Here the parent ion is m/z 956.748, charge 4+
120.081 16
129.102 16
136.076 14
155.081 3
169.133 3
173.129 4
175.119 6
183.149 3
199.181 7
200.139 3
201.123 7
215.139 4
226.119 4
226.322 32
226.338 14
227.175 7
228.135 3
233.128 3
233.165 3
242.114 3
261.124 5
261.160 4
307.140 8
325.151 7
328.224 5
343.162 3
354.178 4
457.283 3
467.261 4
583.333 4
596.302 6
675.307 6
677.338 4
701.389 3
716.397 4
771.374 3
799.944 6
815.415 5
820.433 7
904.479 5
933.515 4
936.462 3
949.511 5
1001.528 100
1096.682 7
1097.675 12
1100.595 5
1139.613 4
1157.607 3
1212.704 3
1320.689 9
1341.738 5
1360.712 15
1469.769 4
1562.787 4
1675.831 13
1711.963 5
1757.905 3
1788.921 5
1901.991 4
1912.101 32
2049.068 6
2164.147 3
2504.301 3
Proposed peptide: ILTFPQQLESYPGSTLFLLGGNSPYVPPSHHSAIR [probable]
Chemical formula: C177H267N45O50 | Monoisotopic mass: 3822.9733 Da | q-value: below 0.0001
Ion assignments:
| m/z | ion |
|---|---|
| 120.081 | imm. F |
| 136.076 | imm. Y |
| 155.081 | internal PG |
| 175.119 | y1 |
| 199.181 | a2 |
| 215.139 | internal LT |
| 226.119 | internal PQ |
| 227.175 | b2 |
| 228.135 | internal LGG |
| 233.128 | internal YP-CO |
| 233.165 | internal LF-CO |
| 242.114 | internal PGS |
| 261.124 | internal YP |
| 261.160 | internal LF |
| 328.224 | b3 |
| 343.162 | internal PGST |
| 354.178 | internal PQQ |
| 457.283 | b4-H2O |
| 467.261 | internal PQQL |
| 583.333 | y5 |
| 596.302 | internal PQQLE |
| 904.479 | y8 |
| 1001.528 | y9 |
| 1100.595 | y10 |
| 1139.613 | b10-H2O |
| 1157.607 | b10 |
| 1320.689 | b11 |
| 1360.712 | y12 |
| 1562.787 | y29 2+ |
| 1675.831 | y16 |
| 1757.905 | b16-H2O |
| 1788.921 | y17 |
| 1901.991 | y18 |
| 2049.068 | y19 |
| 2504.301 | y24 |

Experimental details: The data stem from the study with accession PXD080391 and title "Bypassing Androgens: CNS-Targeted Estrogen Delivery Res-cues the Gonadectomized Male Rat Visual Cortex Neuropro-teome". The origin of the sample is Rattus norvegicus. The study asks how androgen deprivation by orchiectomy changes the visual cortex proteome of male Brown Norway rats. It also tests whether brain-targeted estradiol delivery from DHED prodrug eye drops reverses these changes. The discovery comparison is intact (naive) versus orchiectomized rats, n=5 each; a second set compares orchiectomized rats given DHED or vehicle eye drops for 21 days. Sample conditions: strain: Brown Norway; material: visual cortex; treatment: orchiectomy. Digested with trypsin. Acquired on Orbitrap Exploris 480.